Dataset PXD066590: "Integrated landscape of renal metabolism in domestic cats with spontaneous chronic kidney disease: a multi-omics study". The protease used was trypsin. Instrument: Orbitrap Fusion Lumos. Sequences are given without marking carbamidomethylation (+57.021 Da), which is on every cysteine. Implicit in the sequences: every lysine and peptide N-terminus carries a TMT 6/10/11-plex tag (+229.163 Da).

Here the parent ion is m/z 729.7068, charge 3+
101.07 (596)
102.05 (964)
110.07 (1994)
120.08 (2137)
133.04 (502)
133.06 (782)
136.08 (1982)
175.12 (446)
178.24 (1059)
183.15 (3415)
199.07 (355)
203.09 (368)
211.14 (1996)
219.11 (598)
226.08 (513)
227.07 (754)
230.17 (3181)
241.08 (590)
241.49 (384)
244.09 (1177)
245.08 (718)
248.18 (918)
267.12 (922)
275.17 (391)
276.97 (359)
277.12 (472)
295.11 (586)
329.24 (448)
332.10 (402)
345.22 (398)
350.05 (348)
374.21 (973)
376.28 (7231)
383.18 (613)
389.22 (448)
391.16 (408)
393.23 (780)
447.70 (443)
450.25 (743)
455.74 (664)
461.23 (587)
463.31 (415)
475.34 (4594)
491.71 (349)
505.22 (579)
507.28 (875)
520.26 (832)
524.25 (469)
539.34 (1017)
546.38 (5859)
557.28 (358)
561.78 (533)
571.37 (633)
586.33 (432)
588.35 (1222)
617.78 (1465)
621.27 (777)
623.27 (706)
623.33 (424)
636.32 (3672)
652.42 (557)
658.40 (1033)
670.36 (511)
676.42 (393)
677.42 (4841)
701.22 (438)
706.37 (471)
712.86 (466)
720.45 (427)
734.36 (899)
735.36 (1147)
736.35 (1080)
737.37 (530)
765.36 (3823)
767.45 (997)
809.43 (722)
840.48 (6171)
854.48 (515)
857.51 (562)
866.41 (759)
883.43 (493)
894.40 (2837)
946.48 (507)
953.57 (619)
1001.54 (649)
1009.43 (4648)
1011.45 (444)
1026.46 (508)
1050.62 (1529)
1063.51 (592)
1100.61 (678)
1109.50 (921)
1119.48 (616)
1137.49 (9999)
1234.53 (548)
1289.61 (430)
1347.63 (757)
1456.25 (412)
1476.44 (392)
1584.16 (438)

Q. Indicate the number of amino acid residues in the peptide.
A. Its length is 15 residues.

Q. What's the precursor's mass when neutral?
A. The calculation (m/z − 1.00728) × 3 returns 2186.099 Da.

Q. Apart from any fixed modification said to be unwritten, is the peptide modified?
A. Negative.

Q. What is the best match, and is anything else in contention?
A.
1. YGGEEEDQPIYMAVK	99%

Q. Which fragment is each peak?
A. {"imm Q": 101.07, "imm E": 102.05, "imm Y": 136.08, "int. PI-CO": 183.15, "int. MA": 203.09, "int. PI": 211.14, "int. ED-H2O": 227.07, "tag ion": 230.17, "int. DQ": 244.09, "int. ED": 245.08, "int. YM-CO": 267.12, "int. YM": 295.11, "int. PIY": 374.21, "y1+": 376.28, "b1+": 393.23, "b2+": 450.25, "y2+": 475.34, "b3+": 507.28, "y3+": 546.38, "b4+": 636.32, "y4+": 677.42, "a5+": 737.37, "b5+": 765.36, "y5+": 840.48, "a6+": 866.41, "b6+": 894.40, "y6+": 953.57, "b7+": 1009.43, "y7+": 1050.62, "a8+": 1109.50, "b8-H2O+": 1119.48, "b8+": 1137.49, "b9+": 1234.53, "b10+": 1347.63}

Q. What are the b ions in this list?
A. b1, b2, b3, b4, b5, b6, b7, b8, b9 and b10.